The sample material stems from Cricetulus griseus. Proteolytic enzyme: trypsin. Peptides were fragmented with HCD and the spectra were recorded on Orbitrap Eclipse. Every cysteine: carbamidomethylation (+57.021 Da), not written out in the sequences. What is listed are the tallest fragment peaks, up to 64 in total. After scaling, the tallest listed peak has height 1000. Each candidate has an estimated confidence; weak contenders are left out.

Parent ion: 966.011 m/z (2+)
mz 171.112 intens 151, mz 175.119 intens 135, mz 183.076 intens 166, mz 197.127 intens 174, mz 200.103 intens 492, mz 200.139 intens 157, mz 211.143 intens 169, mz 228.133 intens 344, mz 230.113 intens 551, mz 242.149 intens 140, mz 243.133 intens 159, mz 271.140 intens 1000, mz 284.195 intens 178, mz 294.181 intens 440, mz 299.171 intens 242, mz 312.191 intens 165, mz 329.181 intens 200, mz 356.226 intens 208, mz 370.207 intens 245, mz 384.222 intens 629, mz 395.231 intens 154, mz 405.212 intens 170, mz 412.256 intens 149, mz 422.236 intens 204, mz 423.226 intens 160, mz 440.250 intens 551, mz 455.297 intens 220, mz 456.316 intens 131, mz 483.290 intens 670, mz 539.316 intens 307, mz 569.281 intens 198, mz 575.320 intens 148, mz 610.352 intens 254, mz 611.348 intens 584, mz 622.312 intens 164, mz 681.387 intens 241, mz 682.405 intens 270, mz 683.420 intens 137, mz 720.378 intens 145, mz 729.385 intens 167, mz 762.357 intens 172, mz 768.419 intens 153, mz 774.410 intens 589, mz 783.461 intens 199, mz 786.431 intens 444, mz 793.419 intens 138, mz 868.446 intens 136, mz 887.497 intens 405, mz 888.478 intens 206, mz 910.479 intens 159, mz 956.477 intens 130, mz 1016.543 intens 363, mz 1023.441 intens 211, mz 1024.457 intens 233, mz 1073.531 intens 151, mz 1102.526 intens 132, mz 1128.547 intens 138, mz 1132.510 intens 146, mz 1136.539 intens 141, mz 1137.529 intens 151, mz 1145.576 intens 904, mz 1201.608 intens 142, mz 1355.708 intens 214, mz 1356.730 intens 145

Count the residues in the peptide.
18 residues in total.

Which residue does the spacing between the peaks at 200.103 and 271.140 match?
For a gap of 71.037, the match is alanine (A), with residue mass 71.037.

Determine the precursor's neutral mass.
It is 1930.007 Da, since (m/z − 1.00728) × 2 gives that value.

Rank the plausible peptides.
AQALVQYLEEPLTQVAAS (prob. 99%)

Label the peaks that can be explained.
{"b3": 271.140, "b10": 1145.576, "b5": 483.290, "b4": 384.222, "b7": 774.410, "b6": 611.348, "y3-H2O": 230.113, "PLTQ internal": 440.250, "b2": 200.103, "y8": 786.431, "PLT-H2O internal": 294.181, "b8": 887.497, "b9": 1016.543, "VQ internal": 228.133, "PLTQV internal": 539.316, "PLTQVA internal": 610.352, "QVAA internal": 370.207, "QVA internal": 299.171, "a5": 455.297, "b12": 1355.708, "a4": 356.226, "y4-H2O": 329.181, "ALV internal": 284.195, "QYL internal": 405.212, "PL internal": 211.143, "b2-NH3": 183.076, "PLT internal": 312.191, "LE internal": 243.133, "VQ-CO internal": 200.139, "y8-H2O": 768.419, "VA internal": 171.112, "QALV internal": 412.256, "VAA internal": 242.149, "b10-NH3": 1128.547}

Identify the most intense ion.
m/z 271.140 is b3: the first 3 residues (AQA), charge 1+.